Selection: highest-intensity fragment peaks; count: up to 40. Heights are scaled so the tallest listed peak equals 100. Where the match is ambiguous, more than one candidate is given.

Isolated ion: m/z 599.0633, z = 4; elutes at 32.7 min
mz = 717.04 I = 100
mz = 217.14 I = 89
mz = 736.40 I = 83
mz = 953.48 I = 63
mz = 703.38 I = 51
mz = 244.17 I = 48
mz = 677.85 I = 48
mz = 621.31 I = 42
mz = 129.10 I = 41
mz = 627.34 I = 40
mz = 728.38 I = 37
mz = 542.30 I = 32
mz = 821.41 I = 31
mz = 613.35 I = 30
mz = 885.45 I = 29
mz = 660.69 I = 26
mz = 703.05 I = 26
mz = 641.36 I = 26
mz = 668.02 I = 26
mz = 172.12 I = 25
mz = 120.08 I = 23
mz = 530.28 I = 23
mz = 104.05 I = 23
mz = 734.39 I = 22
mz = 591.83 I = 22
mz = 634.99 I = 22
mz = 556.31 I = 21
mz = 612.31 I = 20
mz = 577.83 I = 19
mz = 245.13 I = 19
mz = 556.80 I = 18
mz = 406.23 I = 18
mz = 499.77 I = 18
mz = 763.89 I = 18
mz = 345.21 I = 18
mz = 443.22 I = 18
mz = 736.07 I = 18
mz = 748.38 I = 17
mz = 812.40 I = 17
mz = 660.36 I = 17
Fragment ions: 244.17 = y2 +PK | 634.99 = y18+++ | 668.02 = y19+++ +V | 717.04 = y20+++ +F | 245.13 = b2 +MI | 129.10 = y1-H2O | 217.14 = a2 | 104.05 = M immonium | 120.08 = F immonium
ID: MIFVDLADGRSFAVRPSGTEPK
Conf.: about even

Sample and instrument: Species sampled: Akkermansia muciniphila ATCC BAA-835. The protease used was trypsin. Instrument = Orbitrap Exploris 480; fragmentation = HCD.